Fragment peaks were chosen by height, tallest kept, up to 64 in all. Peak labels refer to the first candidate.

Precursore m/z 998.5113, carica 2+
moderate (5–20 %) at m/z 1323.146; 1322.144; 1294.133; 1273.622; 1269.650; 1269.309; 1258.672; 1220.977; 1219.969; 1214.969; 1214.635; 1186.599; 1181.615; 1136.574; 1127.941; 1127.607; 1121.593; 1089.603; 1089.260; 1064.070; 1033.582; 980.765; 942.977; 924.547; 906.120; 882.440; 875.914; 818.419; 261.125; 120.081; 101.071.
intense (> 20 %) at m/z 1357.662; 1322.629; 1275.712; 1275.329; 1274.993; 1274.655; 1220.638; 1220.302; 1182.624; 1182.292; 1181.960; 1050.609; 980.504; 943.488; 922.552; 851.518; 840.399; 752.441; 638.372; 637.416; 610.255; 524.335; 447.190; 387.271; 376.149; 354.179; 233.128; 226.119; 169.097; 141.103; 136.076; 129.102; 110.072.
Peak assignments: 387.271 y3+, 524.335 y4+, 637.416 y5+, 752.441 y6+, 851.518 y7+, 922.552 y8+, 1050.609 y9+, 1275.712 y11+, 638.372 y11++, 942.977 y16++, 1033.582 y9-NH3+, 1258.672 y11-NH3+, 354.179 int QQP, 101.071 immonium Q, 110.072 immonium H
Match: [Gln->pyro-Glu]-QHESQQPQQAVDLHRLV (high)
PTMs: cyclisation to pyroglutamate on the N-terminus | Mass error: +7.9 ppm | Backbone bonds with an ion: 9 of 16 | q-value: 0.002 | Source protein: Short neuropeptide F-like (LOC103520612, A0A1S3DKV2) | Taxon: Diaphorina citri | Order taken from the database: H2-Q6, P7-Q8, R15-V17

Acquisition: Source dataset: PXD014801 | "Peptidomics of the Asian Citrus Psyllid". The origin of the sample is Diaphorina citri. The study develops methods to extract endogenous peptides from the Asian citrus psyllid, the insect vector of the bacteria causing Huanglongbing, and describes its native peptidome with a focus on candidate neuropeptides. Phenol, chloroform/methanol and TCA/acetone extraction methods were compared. Was there a digestion step? No, the peptides were measured without protease treatment. Mass spectrometer: Orbitrap Fusion Lumos.